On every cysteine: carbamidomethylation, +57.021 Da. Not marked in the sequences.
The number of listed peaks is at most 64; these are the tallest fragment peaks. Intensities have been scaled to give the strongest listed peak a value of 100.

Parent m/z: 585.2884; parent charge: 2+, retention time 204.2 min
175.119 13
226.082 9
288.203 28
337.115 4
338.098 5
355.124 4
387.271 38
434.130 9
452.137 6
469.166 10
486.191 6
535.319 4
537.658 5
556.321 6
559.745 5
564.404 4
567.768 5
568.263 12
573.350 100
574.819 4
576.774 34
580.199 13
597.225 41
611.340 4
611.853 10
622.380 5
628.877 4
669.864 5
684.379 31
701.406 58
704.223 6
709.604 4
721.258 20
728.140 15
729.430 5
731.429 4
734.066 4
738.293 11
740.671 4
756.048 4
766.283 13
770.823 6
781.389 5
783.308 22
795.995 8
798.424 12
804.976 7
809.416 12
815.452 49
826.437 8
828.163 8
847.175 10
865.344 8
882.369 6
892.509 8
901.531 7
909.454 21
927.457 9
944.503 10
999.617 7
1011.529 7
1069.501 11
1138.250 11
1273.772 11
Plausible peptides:
1) [Gln->pyro-Glu]-QNENQWVLR (prob. 99%)
Error: -0.2 ppm; Share of listed intensity explained: 63%; Backbone bonds with an ion: 7 of 8; Protein's organism: Physcomitrium patens; Neutral mass: 1168.562 Da
Assignments: 175.119 is y1 | 288.203 is y2 | 387.271 is y3 | 573.350 is y4 | 701.406 is y5 | 815.452 is y6 | 944.503 is y7 | 226.082 is b2 | 355.124 is b3 | 469.166 is b4 | 597.225 is b5 | 783.308 is b6 | 882.369 is b7 | 556.321 is y4-NH3 | 684.379 is y5-NH3 | 798.424 is y6-NH3 | 337.115 is b3-H2O | 338.098 is b3-NH3 | 452.137 is b4-NH3 | 580.199 is b5-NH3 | 766.283 is b6-NH3 | 865.344 is b7-NH3 | 576.774 is p-NH3²⁺ | 486.191 is internal-NENQ

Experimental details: The sample under study is from Physcomitrium patens. Protease used: trypsin. Data acquired on LTQ Orbitrap Velos.